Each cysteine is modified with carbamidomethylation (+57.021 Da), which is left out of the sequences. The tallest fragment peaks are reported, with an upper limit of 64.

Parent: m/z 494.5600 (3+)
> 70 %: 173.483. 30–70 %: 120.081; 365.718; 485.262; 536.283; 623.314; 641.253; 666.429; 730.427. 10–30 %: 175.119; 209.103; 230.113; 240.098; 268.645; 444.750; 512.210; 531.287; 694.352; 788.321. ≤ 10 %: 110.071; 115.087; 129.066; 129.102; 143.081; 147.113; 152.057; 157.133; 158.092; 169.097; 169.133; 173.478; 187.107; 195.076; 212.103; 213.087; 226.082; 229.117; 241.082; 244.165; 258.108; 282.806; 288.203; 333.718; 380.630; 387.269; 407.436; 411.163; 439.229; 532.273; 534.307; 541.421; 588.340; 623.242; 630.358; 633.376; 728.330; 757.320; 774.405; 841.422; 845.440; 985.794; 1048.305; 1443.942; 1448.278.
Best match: HASDTEFASPYTR (prob. 0.99)
PTMs: none
Chemical formula: C64H92N18O23
Theoretical neutral mass: 1480.6583 Da
Matched intensity: 37%
Bonds covered: 9 of 12
Protein: Protein phosphatase (CHLRE_06g257850v5, A0A2K3DMI8)
Residues: 281-293
Organism: Chlamydomonas reinhardtii
Neutral mass: 1480.658 Da
Stretches of unproven order: H1-A2, S3-D4, Y11-T12
Labelled peaks: 110.071 imm. H, 120.081 imm. F, 158.092 y1-NH3, 175.119 y1, 209.103 b2, 268.645 y4 2+, 411.163 b4, 439.229 y3, 512.210 b5, 536.283 y4, 623.242 b6-H2O, 623.314 y5, 641.253 b6, 694.352 y6, 788.321 b7, 841.422 y7

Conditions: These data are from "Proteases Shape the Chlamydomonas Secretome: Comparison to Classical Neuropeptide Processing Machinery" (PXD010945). Species sampled: Chlamydomonas reinhardtii. Sample conditions: material: soluble secretome of mating gametes; extract: SDS-PAGE gel slice, tryptic digest. The protease used was trypsin. Instrument = Orbitrap Fusion; fragmentation = HCD.